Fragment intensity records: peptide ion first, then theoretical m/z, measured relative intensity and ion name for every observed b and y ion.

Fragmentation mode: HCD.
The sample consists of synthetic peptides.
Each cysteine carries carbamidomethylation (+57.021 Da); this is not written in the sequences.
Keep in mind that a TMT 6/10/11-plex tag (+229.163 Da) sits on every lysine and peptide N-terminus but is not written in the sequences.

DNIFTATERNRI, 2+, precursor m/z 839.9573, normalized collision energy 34
288.203 <0.09> y2
345.197 <0.49> b1
402.246 <0.09> y3
459.240 <0.26> b2
554.299 <0.02> y9^2
558.347 <0.15> y4
572.324 <0.23> b3
610.841 <0.02> y10^2
639.338 <0.06> b9^2
667.862 <1.00> y11^2
696.359 <0.09> b10^2
719.393 <0.17> b4
774.410 <0.83> b11^2
788.437 <0.04> y6
820.440 <0.09> b5
859.474 <0.06> y7
891.477 <0.11> b6
960.522 <0.04> y8
992.525 <0.06> b7
1107.591 <0.09> y9
1121.568 <0.11> b8
1277.669 <0.02> b9
1334.718 <0.06> y11

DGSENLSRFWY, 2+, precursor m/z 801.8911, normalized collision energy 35
182.081 <0.04> y1
345.197 <0.81> b1
368.160 <0.18> y2
402.219 <0.11> b2
489.251 <0.19> b3
544.780 <1.00> b8^2
618.293 <0.67> b4
671.330 <0.06> y4
711.354 <0.47> b10^2
732.336 <0.69> b5
758.362 <0.10> y5
845.420 <0.39> b6
871.446 <0.10> y6
932.452 <0.19> b7
985.489 <0.29> y7
1114.532 <0.08> y8
1201.564 <0.08> y9
1235.622 <0.04> b9
1258.585 <0.66> y10

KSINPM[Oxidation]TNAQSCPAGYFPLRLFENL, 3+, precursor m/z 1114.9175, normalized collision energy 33
132.102 <0.02> y1
246.145 <0.08> y2
294.218 <0.03> b1^2
337.734 <0.05> b2^2
375.187 <0.02> y3
394.276 <0.12> b3^2
451.297 <0.60> b4^2
499.824 <0.15> b5^2
573.341 <0.32> b6^2
587.428 <0.19> b1
623.865 <0.28> b7^2
674.460 <0.07> b2
680.887 <0.69> b8^2
716.405 <0.71> b9^2
768.914 <0.16> y13^2
780.434 <0.81> b10^2
787.544 <0.19> b3
791.441 <0.18> y6
823.950 <0.36> b11^2
901.587 <1.00> b4
903.966 <0.37> b12^2
988.011 <0.11> b14^2
1001.578 <0.70> y8
1016.521 <0.11> b15^2
1098.053 <0.11> b16^2
1145.675 <0.08> b6
1148.646 <0.41> y9
1171.587 <0.07> b17^2
1221.583 <0.04> y21^2
1246.723 <0.04> b7
1311.710 <0.13> y10
1360.766 <0.08> b8
1368.731 <0.29> y11
1431.803 <0.06> b9
1439.768 <0.08> y12
1536.821 <0.63> y13
1559.862 <0.03> b10
1696.852 <0.07> y14
1783.884 <0.11> y15
1911.942 <0.03> y16

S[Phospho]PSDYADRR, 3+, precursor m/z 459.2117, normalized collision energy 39
166.114 <0.78> y2^2
175.119 <0.34> y1
223.627 <0.03> y3^2
259.146 <0.07> y4^2
331.220 <0.15> y2
340.677 <1.00> y5^2
397.169 <0.16> b1
398.191 <0.03> y6^2
441.707 <0.03> y7^2
446.247 <0.02> y3
490.233 <0.18> y8^2
517.284 <0.02> y4
680.347 <0.01> y5
696.280 <0.07> b4

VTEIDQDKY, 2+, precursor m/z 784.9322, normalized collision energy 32
329.239 <0.49> b1
430.286 <0.16> b2
539.339 <1.00> y2
559.329 <0.43> b3
654.366 <0.13> y3
672.413 <0.23> b4
694.395 <0.34> b8^2
782.425 <0.71> y4
787.440 <0.84> b5
897.452 <0.34> y5
915.498 <0.11> b6
1010.536 <0.30> y6
1030.525 <0.84> b7
1139.578 <0.16> y7
1240.626 <0.67> y8